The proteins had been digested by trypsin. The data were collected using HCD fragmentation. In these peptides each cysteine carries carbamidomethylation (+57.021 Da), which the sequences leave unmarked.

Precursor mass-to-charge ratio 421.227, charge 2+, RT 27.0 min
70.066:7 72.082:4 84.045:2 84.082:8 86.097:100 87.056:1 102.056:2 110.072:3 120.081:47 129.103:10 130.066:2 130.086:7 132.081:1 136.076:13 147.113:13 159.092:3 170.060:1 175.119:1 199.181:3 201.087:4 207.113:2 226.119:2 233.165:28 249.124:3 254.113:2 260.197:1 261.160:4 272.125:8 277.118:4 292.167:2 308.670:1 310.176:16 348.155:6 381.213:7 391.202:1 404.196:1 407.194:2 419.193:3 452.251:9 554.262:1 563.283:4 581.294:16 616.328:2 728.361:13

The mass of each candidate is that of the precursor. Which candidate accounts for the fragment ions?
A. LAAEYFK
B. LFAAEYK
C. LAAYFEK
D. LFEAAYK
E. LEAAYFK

D

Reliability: 99%
Labelled peaks:
* 84.045 = immonium E-H2O
* 84.082 = immonium K-NH3
* 86.097 = immonium L/I
* 102.056 = immonium E
* 120.081 = immonium F
* 129.103 = y1-H2O
* 130.086 = y1-NH3
* 136.076 = immonium Y
* 147.113 = y1
* 201.087 = int(EA)
* 233.165 = a2
* 249.124 = int(FE-CO)
* 254.113 = int(EAA-H2O)
* 261.160 = b2
* 272.125 = int(EAA)
* 277.118 = int(FE)
* 292.167 = y2-H2O
* 310.176 = y2
* 348.155 = int(FEA)
* 381.213 = y3
* 419.193 = int(FEAA)
* 452.251 = y4
* 563.283 = y5-H2O
* 581.294 = y5
* 728.361 = y6